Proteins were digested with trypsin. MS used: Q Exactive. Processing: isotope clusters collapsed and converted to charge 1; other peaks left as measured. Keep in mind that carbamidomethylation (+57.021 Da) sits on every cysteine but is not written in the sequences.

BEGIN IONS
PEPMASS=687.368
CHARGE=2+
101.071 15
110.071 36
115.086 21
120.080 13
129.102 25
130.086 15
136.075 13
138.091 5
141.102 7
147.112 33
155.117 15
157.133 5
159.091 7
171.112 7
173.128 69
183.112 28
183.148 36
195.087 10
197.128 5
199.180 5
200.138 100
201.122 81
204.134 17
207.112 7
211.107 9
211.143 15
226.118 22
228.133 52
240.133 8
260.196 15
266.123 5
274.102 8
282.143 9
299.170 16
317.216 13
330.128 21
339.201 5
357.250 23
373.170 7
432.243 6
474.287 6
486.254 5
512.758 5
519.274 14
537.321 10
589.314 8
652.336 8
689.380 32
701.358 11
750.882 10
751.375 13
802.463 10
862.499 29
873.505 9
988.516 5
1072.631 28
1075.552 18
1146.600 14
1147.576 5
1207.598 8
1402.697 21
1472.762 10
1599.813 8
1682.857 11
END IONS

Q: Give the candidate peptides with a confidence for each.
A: NLASDALGLSDIGK
Match confidence: 99%
Other contenders: none

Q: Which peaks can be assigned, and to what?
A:
- 200.138: a2
- 228.133: b2
- 147.112: y1
- 689.380: y7
- 129.102: y1-H2O
- 1075.552: y11
- 204.134: y2
- 299.170: b3
- 130.086: y1-NH3
- 519.274: y5
- 1146.600: y12
- 317.216: y3
- 802.463: y8
- 211.107: b2-NH3
- 873.505: y9
- 282.143: b3-NH3
- 274.102: int ASD
- 373.170: int GLSD
- 432.243: y4
- 486.254: y10-NH3^2

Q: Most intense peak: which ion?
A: m/z: 200.138 | Ion: a2 | Description: the first 2 residues (NL), charge 1+, minus CO

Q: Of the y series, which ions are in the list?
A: y1, y2, y3, y4, y5, y7, y8, y9, y11 and y12.

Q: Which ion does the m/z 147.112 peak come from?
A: What appears at m/z 147.112 is y1, namely the last residue (K), charge 1+.

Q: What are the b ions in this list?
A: b2 and b3.